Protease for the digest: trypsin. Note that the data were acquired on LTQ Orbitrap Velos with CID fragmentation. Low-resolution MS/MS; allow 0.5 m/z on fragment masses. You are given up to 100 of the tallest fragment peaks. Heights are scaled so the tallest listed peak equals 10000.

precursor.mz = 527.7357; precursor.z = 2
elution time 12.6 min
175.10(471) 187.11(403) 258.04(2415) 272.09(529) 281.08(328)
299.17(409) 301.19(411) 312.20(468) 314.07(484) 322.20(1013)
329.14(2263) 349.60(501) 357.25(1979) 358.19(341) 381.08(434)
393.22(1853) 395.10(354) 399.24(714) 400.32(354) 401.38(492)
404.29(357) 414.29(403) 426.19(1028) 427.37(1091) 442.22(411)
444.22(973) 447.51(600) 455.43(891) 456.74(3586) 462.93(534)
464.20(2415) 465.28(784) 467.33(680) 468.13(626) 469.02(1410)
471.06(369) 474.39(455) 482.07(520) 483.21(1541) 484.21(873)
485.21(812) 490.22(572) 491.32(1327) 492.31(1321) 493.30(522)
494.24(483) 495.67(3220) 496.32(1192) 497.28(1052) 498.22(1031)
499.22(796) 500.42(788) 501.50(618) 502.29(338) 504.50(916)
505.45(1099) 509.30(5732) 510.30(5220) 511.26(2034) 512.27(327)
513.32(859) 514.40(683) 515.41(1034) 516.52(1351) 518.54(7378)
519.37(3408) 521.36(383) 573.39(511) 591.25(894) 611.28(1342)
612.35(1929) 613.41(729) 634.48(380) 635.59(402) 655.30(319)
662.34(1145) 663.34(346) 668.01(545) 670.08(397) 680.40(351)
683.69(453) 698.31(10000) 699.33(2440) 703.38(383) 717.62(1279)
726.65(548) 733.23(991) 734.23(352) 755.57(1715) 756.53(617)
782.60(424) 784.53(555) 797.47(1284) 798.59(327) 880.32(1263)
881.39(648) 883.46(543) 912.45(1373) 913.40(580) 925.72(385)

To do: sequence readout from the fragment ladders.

The precursor appears at m/z 527.7357 with charge 2+; its neutral mass is 1053.457 Da.

y series (read from the C-terminus; start 19.018, water plus a proton):
y1 175.10: +156.08 = R
y2 322.20: +147.10 = possibly F, or M(+15.99)
y3 393.22: +71.02 = A
y4 464.20: +70.98 = A
y5 611.28: +147.08 = possibly F, or M(+15.99)
y6 698.31: +87.03 = S
y7 797.47: +99.16 = V
y8 912.45: +114.98 = D
From the end of the y ladder to the whole peptide (MH+): 142.01 = possibly A + A

b fragments, read from the N-terminus, starting with one proton (1.007):
b(n) 258.04: +257.03 = a gap (could be A + W, or E + K/Q, or R + T, in either order)
b(n) 357.25: +99.21 = V
b(n) 444.22: +86.97 = S
b(n) 591.25: +147.03 = possibly F, or M(+15.99)
b(n) 662.34: +71.09 = A
b(n) 733.23: +70.89 = A
b(n) 880.32: +147.09 = possibly F, or M(+15.99)
(MH+ - H2O) less the final b ion: 156.13 = R

The steps fix (142.01 Da)DVS(147.03 Da)AA(147.09 Da)R, where a mass stands for residues that they leave open.

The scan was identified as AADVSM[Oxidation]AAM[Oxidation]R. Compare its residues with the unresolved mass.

AA accounts for the 142.01 gap (calc. 142.074).
M[Oxidation] accounts for the 147.03 gap (calc. 147.035).
M[Oxidation] accounts for the 147.09 gap (calc. 147.035).
Peptide mass: 1053.458 Da (calculated).

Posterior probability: 99%
Fragment annotation: y1 at 175.10, b3 at 258.04, y2 at 322.20, a4 at 329.14, b4 at 357.25, b4 M+1 at 358.19, y3 at 393.22, b5-H2O at 426.19, b5 at 444.22, y8^2 at 456.74, y4 at 464.20, y4 M+1 at 465.28, p-H2O^2 at 518.54, b6 at 591.25, y5 at 611.28, b7 at 662.34, b7 M+1 at 663.34, y6-H2O at 680.40, y6 at 698.31, y6 M+1 at 699.33, b8 at 733.23, b8 M+1 at 734.23, y7 at 797.47, y7 M+1 at 798.59, b9 at 880.32, b9 M+1 at 881.39, y8 at 912.45, y8 M+1 at 913.40